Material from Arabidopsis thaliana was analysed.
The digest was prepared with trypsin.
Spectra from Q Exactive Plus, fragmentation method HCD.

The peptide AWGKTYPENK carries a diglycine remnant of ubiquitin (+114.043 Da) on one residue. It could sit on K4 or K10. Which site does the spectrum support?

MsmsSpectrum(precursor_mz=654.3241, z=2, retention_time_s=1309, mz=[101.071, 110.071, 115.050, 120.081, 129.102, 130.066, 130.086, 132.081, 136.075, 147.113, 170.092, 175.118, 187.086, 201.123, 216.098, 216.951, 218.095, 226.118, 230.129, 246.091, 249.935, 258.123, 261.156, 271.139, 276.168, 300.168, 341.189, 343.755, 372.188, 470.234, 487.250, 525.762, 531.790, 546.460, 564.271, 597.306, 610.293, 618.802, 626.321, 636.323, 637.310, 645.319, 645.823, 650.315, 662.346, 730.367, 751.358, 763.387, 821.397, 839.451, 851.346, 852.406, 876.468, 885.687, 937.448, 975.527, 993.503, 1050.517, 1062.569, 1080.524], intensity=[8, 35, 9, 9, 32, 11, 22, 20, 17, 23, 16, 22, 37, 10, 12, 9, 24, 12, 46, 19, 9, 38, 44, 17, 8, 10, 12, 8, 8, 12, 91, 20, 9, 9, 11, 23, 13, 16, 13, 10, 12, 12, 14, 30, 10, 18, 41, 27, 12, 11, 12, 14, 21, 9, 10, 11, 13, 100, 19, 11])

There is a fit between y4 at 487.250, y5 at 650.315 and y6 at 751.358 and K4, and none between y4 at 487.250, y5 at 650.315 and y6 at 751.358 and K10. The peptide is AWGK(gg)TYPENK, with the modification on K4.

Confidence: 0.99
Ions assigned: 147.113 is y1, 261.156 is y2, 487.250 is y4, 650.315 is y5, 751.358 is y6, 993.503 is y7, 1050.517 is y8, 525.762 is y8(2+), 618.802 is y9(2+), 258.123 is b2, 821.397 is b6, 129.102 is y1-H2O, 130.086 is y1-NH3, 372.188 is y3-H2O, 610.293 is y9-NH3(2+), 230.129 is a2, 645.319 is parent-H2O(2+), 300.168 is int(GK(gg)), 136.075 is imm. Y, 645.823 is parent-H2O(2+) iso1